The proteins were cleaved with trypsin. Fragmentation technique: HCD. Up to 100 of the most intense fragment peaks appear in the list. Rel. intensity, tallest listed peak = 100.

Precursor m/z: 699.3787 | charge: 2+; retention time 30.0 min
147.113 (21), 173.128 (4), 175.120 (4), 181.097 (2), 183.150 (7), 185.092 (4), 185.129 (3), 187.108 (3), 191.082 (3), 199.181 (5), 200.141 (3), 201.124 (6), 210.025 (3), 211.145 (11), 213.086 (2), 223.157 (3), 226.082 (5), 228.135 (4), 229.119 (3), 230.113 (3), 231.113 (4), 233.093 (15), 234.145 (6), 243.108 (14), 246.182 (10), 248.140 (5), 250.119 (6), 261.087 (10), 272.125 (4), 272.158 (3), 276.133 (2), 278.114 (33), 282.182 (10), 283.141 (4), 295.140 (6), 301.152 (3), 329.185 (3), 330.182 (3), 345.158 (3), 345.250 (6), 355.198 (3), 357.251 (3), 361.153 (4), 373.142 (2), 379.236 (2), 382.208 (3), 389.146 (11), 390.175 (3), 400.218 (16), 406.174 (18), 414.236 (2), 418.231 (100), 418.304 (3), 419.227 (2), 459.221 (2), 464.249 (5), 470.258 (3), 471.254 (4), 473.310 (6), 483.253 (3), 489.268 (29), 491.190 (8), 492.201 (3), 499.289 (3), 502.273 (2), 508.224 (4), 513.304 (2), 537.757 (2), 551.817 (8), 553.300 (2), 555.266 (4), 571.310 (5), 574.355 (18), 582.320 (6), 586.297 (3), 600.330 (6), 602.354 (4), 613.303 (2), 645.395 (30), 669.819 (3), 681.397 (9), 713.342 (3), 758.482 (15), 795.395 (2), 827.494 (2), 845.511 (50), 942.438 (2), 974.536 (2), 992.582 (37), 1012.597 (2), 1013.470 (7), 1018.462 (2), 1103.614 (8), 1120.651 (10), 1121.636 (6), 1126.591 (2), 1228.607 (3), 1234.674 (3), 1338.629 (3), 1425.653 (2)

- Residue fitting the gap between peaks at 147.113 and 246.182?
  The distance between the peaks is 99.069, which fits the residue mass of valine (V), 99.068.

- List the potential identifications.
  YNQFSLATQVVK
Confidence: very high, 99%

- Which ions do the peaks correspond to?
  y8+ = 845.511, y9+ = 992.582, b2+ = 278.114, y6+ = 645.395, y1+ = 147.113, b3+ = 406.174, y5+ = 574.355, int(ATQV) = 400.218, y7+ = 758.482, b3-NH3+ = 389.146, y2+ = 246.182, b2-NH3+ = 261.087, y10+ = 1120.651, y10-H2O++ = 551.817, y10-NH3+ = 1103.614, y3+ = 345.250, y4+ = 473.310, a2+ = 250.119, int(ATQ-H2O) = 283.141, int(ATQ) = 301.152, int(TQV) = 329.185, y11+ = 1234.674, int(LATQ) = 414.236, int(FSLA) = 419.227, y8-H2O+ = 827.494

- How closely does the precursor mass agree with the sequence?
  Calculation gives m/z 699.3748, hence an error of +5.6 ppm.

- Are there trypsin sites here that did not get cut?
  No missed cleavages.